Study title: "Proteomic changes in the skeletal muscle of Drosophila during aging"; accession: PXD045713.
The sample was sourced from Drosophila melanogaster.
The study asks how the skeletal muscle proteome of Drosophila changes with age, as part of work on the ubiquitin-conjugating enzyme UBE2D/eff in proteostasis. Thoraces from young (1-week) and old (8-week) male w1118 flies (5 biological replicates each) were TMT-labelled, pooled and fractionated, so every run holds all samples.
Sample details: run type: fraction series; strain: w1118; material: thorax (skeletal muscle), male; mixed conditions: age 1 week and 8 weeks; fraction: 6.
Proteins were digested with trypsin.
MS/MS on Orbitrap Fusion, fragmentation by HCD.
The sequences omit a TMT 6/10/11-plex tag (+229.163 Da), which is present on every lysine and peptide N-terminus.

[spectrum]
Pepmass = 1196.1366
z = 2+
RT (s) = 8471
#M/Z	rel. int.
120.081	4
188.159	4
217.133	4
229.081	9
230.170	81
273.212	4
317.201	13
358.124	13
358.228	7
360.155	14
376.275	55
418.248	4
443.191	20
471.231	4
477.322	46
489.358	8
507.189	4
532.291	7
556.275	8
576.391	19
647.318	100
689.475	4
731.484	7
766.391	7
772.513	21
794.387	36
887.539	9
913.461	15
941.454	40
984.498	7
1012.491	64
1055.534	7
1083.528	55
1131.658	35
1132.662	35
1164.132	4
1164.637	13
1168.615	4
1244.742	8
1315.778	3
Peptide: STNDFFAALPFDM(+15.99)LVTK
Match probability: 99%
Next best: -
Chemical formula: C105[13C]8H173N21[15N]2O31S
Error: -0.5 ppm
Share of listed intensity explained: 87%
Bonds covered: 12 of 16
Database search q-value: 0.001
From protein: RH24258p (Jhbp14, Q8SXF9)
Taxon: Drosophila melanogaster
What each peak is:
ion	m/z
y(1)+	376.275
y(2)+	477.322
y(3)+	576.391
y(4)+	689.475
b(1)+	317.201
b(2)+	418.248
b(3)+	532.291
b(4)+	647.318
b(5)+	794.387
b(6)+	941.454
b(7)+	1012.491
b(8)+	1083.528
y(5)-CH4SO+	772.513
y(6)-CH4SO+	887.539
y(8)-CH4SO+	1131.658
y(9)-CH4SO+	1244.742
y(10)-CH4SO+	1315.778
a(5)+	766.391
a(6)+	913.461
a(7)+	984.498
a(8)+	1055.534
precursor-CH4SO++	1164.132
internal PFD	360.155
internal PFDM(+15.99)	507.189
imm F	120.081
whole tag	230.170
y(8)-CH4SO+ iso1	1132.662